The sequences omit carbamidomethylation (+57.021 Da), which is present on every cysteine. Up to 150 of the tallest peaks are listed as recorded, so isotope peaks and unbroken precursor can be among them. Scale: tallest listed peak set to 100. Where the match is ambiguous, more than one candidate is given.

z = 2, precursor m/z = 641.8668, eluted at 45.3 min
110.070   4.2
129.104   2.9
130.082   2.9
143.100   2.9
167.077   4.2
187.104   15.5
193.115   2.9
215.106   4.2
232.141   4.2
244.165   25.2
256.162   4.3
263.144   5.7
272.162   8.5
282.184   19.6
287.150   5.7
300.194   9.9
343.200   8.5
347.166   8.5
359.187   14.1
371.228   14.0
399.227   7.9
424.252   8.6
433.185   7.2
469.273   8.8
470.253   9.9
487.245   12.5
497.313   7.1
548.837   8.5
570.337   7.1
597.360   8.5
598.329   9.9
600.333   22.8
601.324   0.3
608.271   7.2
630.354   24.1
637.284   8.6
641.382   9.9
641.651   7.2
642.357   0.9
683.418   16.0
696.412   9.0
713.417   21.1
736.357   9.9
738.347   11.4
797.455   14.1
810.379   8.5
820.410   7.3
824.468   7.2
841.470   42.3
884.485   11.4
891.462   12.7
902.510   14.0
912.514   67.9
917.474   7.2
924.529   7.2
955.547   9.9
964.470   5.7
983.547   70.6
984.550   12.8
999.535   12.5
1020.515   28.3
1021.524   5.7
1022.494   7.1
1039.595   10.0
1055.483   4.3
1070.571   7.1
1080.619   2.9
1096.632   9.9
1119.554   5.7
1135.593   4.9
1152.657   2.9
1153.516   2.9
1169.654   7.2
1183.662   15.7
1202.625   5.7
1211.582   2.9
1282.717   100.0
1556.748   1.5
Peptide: VSIAAQLLQDPK
How sure: confident
Competing matches: none
Modified residues: none; Molecular formula: C57H99N15O18; Calculated mass: 1281.7293 Da; Error: -7.9 ppm; Explained intensity: 62%; Backbone bonds with an ion: 10 of 11; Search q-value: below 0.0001
What each peak is: 129.104: y1-H2O | 130.082: y1-NH3 | 187.104: b2 | 244.165: y2 | 256.162: int(IAA) | 272.162: int(SIA) | 282.184: b3-H2O | 300.194: b3 | 343.200: int(SIAA) | 359.187: y3 | 371.228: b4 | 424.252: b5-H2O | 470.253: int(LLQD) | 487.245: y4 | 548.837: y10++ | 570.337: b6 | 600.333: y5 | 683.418: b7 | 696.412: y6-NH3 | 713.417: y6 | 824.468: y7-NH3 | 841.470: y7 | 912.514: y8 | 924.529: b9 | 983.547: y9 | 984.550: y9 iso1 | 1039.595: b10 | 1096.632: y10 | 1183.662: y11 | 1282.717: precursor

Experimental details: Cleaved with trypsin.